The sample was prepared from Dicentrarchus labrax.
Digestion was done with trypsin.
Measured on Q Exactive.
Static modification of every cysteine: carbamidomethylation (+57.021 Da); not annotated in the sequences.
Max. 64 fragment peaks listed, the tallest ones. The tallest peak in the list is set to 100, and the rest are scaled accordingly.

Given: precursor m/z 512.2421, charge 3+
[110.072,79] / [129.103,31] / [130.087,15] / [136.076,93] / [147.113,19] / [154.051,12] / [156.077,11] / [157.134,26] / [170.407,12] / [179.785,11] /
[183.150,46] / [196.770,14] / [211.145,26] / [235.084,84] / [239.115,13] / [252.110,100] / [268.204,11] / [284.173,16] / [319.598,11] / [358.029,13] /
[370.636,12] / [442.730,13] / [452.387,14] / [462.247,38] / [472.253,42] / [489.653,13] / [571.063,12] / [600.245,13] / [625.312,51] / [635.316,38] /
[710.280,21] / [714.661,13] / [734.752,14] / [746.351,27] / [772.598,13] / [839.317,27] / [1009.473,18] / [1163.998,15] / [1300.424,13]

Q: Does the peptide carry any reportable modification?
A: Yes - oxidation on M6.

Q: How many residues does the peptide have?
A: 12 residues long.

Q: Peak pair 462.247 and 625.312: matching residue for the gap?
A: Delta = 163.065; match: tyrosine (Y) (residue mass 163.063).

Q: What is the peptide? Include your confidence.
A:
1. NHPIYM(+15.99)QYSTHK, 99%

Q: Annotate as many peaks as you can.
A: 110.072 immonium H, 129.103 y1-H2O, 130.087 y1-NH3, 136.076 immonium Y, 147.113 y1, 183.150 internal PI-CO, 211.145 internal PI, 235.084 b2-NH3, 239.115 internal TH, 252.110 b2, 284.173 y2, 462.247 b4, 472.253 y4, 625.312 b5, 635.316 y5, 746.351 y6-NH3, 1009.473 y8-CH4SO

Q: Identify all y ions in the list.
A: y1, y2, y4 and y5.